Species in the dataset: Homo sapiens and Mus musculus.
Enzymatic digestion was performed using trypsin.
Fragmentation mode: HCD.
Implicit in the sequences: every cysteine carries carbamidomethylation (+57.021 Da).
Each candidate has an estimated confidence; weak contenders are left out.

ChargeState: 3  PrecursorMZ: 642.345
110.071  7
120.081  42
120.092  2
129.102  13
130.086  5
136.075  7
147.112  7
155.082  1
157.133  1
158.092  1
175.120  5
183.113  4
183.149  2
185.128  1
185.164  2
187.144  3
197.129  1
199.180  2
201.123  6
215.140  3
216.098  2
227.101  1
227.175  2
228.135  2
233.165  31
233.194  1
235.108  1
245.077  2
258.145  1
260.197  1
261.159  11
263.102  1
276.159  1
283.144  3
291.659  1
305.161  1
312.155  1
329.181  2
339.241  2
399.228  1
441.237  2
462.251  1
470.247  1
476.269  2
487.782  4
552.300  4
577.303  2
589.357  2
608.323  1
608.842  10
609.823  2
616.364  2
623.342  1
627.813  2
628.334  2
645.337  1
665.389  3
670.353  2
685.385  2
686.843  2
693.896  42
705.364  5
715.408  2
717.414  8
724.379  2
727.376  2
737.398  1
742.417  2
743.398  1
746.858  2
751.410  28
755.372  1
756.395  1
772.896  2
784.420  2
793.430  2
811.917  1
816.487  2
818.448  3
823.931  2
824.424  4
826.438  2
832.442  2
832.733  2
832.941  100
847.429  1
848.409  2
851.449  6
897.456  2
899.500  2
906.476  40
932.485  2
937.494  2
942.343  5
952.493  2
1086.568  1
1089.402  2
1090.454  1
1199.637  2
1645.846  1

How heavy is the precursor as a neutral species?
Multiplying (m/z − 1.00728) by 3 gives a neutral mass of 1924.013 Da.

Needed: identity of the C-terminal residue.
Residue: arginine (R).

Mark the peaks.
175.120 [y1], 608.323 [y5], 705.364 [y6], 818.448 [y7], 487.782 [y8++], 552.300 [y9++], 608.842 [y10++], 665.389 [y11++], 693.896 [y12++], 751.410 [y13++], 832.941 [y14++], 906.476 [y15++], 261.159 [b2], 158.092 [y1-NH3], 305.161 [y2-NH3], 476.269 [y4-H2O], 1086.568 [y9-NH3], 1199.637 [y10-NH3], 685.385 [y12-NH3++], 742.417 [y13-H2O++], 823.931 [y14-H2O++], 824.424 [y14-NH3++], 897.456 [y15-H2O++], 793.430 [b14-H2O++], 233.165 [a2], 199.180 [int(IL-CO)], 216.098 [int(NT)], 227.175 [int(IL)], 120.081 [immonium F], 136.075 [immonium Y]

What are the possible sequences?
IFYDGILERIPNTAFR
Estimated confidence: 99%